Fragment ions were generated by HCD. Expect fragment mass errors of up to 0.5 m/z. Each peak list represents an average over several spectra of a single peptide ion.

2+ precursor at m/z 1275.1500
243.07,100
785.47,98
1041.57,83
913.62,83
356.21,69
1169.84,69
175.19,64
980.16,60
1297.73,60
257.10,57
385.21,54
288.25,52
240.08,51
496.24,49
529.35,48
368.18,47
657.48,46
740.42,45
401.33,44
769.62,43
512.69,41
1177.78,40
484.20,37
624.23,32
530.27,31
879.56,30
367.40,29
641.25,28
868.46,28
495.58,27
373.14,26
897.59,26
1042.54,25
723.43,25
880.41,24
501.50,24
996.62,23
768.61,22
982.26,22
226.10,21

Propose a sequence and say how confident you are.
NQLQQQQQQQQQQQQQQLLR
Confidence: 0.99

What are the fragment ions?
175.19 -> y1, 288.25 -> y2, 401.33 -> y3, 529.35 -> y4, 657.48 -> y5, 785.47 -> y6, 913.62 -> y7, 1041.57 -> y8, 1169.84 -> y9, 1297.73 -> y10, 243.07 -> b2, 356.21 -> b3, 484.20 -> b4, 740.42 -> b6, 868.46 -> b7, 996.62 -> b8, 226.10 -> b2-NH3, 723.43 -> b6-NH3, 768.61 -> y6-NH3 or y12-H2O^2, 1042.54 -> y8 isotope

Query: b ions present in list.
b2, b3, b4, b6, b7 and b8.

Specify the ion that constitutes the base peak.
The annotation at m/z 243.07 is b2, which stands for the first 2 residues (NQ), charge 1+.